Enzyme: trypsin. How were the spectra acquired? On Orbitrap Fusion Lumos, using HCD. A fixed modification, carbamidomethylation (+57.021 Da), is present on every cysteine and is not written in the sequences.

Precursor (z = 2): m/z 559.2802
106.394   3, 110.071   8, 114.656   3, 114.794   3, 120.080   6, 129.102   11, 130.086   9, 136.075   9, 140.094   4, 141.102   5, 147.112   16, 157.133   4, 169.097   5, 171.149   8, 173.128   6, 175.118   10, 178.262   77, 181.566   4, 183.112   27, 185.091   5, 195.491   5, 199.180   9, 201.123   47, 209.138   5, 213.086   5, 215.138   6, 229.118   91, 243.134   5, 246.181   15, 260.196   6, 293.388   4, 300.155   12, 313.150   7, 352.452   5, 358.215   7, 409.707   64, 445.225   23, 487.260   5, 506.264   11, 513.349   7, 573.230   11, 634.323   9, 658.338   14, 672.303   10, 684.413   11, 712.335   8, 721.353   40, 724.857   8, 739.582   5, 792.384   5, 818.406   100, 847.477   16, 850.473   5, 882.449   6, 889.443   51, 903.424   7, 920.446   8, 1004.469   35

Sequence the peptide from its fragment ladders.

A neutral mass of 1116.546 Da follows from the precursor at m/z 559.2802 with charge 2+.

y series | from C-terminus | start H2O + H+ (19.018):
y1 147.112: +128.094 = K
y2 246.181: +99.069 = V
y4 506.264: +260.083 = perhaps E + M (order unknown)
y5 634.323: +128.059 = Q
y6 721.353: +87.030 = S
y7 818.406: +97.053 = P
y8 889.443: +71.037 = A
y9 1004.469: +115.026 = D
End of the y ladder to MH+: 113.08 = L/I

b series, read from the N-terminus, beginning at a proton (1.007):
b2 229.118: +228.111 = perhaps D + L/I, or E + V, or M + P (order unknown)
b3 300.155: +71.037 = A

That gives LDAPSQ{260.083}VK; these steps do not settle the rest. Any L could be I.

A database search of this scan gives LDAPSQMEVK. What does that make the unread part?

The gap of 260.083 is ME, calculated 260.083.
The peptide's calculated mass is 1116.549 Da.

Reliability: 99%
Peak labels: 147.112 [y1], 246.181 [y2], 506.264 [y4], 634.323 [y5], 721.353 [y6], 818.406 [y7], 409.707 [y7++], 889.443 [y8], 445.225 [y8++], 1004.469 [y9], 229.118 [b2], 300.155 [b3], 129.102 [y1-H2O], 130.086 [y1-NH3], 201.123 [a2], 141.102 [internal AP-CO], 169.097 [internal AP], 185.091 [internal PS], 313.150 [internal PSQ], 573.230 [internal PSQME], 672.303 [internal PSQMEV]